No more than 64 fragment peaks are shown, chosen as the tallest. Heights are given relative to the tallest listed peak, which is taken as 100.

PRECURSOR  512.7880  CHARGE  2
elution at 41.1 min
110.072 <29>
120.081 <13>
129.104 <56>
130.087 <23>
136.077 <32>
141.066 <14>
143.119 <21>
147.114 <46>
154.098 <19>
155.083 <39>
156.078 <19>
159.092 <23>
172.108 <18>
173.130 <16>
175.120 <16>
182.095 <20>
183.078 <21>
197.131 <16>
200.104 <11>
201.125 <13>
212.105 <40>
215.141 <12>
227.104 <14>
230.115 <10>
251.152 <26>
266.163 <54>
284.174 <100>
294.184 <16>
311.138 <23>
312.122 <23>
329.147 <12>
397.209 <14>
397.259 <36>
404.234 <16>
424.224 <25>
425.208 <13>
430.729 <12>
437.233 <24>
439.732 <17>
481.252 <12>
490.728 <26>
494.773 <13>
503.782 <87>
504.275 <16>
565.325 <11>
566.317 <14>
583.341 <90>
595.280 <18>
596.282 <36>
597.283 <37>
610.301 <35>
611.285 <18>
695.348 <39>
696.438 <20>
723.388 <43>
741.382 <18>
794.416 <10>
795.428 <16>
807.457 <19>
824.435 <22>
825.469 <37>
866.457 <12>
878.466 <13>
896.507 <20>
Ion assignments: y1 (147.114), y2 (284.174), y3 (397.259), y4 (583.341), y6 (825.469), y7 (896.507), b2 (200.104), b3 (329.147), b7 (878.466), b7^2+ (439.732), y1-H2O (129.104), y1-NH3 (130.087), y2-H2O (266.163), y4-H2O (565.325), y4-NH3 (566.317), y6-H2O (807.457), y6-H2O^2+ (404.234), b2-H2O (182.095), b2-NH3 (183.078), b3-H2O (311.138), b3-NH3 (312.122), b4-H2O (424.224), b4-NH3 (425.208), b5-H2O (610.301), b5-NH3 (611.285), b6-H2O (723.388), b7-H2O^2+ (430.729), a2 (172.108), p-H2O^2+ (503.782), p-NH3^2+ (504.275), internal LH (251.152), internal WLH (437.233), imm. H (110.072), imm. W (159.092)
Candidate: QAEIWLHK - almost certain
Mods: none
Molecular formula: C48H73N13O12
Theoretical neutral mass: 1023.5502 Da
Error: +11.0 ppm
Matched intensity: 63%
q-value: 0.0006
Source protein: Elongation factor Ts, mitochondrial (TSFM, P43897)
Location: 77-84
Observed mass: 1023.561 Da
Stretches of unproven order: none

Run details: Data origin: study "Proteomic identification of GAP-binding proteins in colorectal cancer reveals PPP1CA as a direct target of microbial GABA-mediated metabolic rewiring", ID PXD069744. Species: Homo sapiens. Conditions of this sample: strain: RKO; material: cell lysate; health: colorectal cancer; treatment: glyceraldehyde 3-phosphate. enzyme=trypsin. The spectra come from Orbitrap Fusion Lumos, and fragmentation was by HCD.